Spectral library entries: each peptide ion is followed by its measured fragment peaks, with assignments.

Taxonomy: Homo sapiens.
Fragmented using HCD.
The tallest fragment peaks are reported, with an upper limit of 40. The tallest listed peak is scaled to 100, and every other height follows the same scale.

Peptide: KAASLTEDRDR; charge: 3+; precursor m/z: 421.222
101.108	4	a1+
102.056	5	imm E
112.087	4	imm R-NH3
115.087	2	int. AA-CO
120.081	4	?
129.102	35	?
143.082	3	int. AA
147.113	3	?
155.118	7	?
159.076	3	int. AS
171.113	4	?
175.119	14	y1+
183.113	5	b2-NH3+
185.092	3	?
187.108	2	?
199.108	5	?
223.627	5	y3++
270.108	2	?
277.656	7	?
281.140	10	y4++
322.176	2	?
335.188	7	?
370.700	8	?
409.875	2	?
412.221	3	?
415.546	43	prec-NH3+++
446.248	2	y3+
496.244	10	y8++
531.763	46	y9++
554.305	10	?
556.311	8	?
558.275	4	y10-H2O++
567.281	100	y10++
572.269	6	?
628.345	3	?
643.340	7	?
669.369	3	?
774.337	3	y6-NH3+
888.401	2	?
959.445	4	?
Confidence: near certain, 99%

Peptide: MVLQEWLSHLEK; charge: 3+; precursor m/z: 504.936
110.072	12	imm H
120.081	100	?
129.102	26	y1-H2O+
130.086	13	y1-NH3+
131.118	12	?
136.075	15	?
147.113	26	y1+
158.100	28	?
159.092	12	imm W
175.119	12	?
185.165	12	?
187.071	10	?
191.118	32	?
201.124	11	?
203.121	90	a2+
219.113	11	?
231.116	28	b2+
233.164	10	?
242.149	21	?
258.108	10	?
295.084	11	?
295.152	30	?
303.121	11	?
371.192	12	int. LQE
400.986	10	?
418.996	25	?
466.243	16	?
530.306	15	?
576.298	18	y9-H2O++
579.321	10	?
585.298	9	y9++
593.282	11	?
613.328	21	y5+
624.324	10	?
641.844	27	y10++
649.823	21	?
726.410	21	y6+
760.392	10	?
912.495	19	y7+
1041.536	32	y8+
Confidence: near certain, 99%

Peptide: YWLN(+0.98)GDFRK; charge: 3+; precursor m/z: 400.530
110.071	10	?
114.066	2	?
119.049	9	?
120.081	17	imm F
129.102	6	y1-H2O+
130.065	10	?
130.086	4	y1-NH3+
132.081	10	?
136.075	100	imm Y
147.113	5	y1+
156.138	2	?
158.060	2	?
159.091	27	imm W
170.060	8	?
175.119	5	?
187.086	6	?
191.081	29	?
200.142	5	?
225.644	9	y3++
235.119	4	?
255.148	9	?
272.175	13	?
287.150	2	?
303.213	3	y2+
311.667	9	y5++
322.154	13	a2+
322.187	9	?
350.148	5	b2+
360.176	2	y6-H2O++
369.181	11	y6++
425.725	4	y7++
450.281	20	y3+
510.247	3	y8-NH3++
565.308	2	y4+
609.260	6	?
622.331	12	y5+
719.347	4	y6-H2O+
720.336	3	y6-NH3+
737.359	32	y6+
850.441	7	y7+
Confidence: very likely, 90%

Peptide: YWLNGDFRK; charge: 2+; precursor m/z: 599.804
110.071	34	?
117.066	7	?
120.081	45	imm F
129.102	44	y1-H2O+
130.065	19	?
130.086	8	y1-NH3+
132.081	16	?
133.043	21	?
136.076	94	imm Y
145.060	12	?
147.113	8	y1+
159.091	48	imm W
167.093	10	?
175.087	7	?
175.118	12	?
178.061	11	?
187.087	16	?
191.081	100	?
195.088	31	?
272.175	11	?
322.154	71	a2+
322.188	16	?
350.149	55	b2+
425.247	7	?
442.277	12	?
450.282	48	y3+
564.242	9	?
608.277	12	?
610.366	18	?
622.330	13	y5+
677.325	12	?
719.348	8	y6-NH3+
721.362	20	?
736.373	53	y6+
801.913	12	?
809.451	13	?
832.433	12	y7-NH3+
849.456	84	y7+
872.399	6	?
1035.534	7	y8+
Confidence: near certain, 99%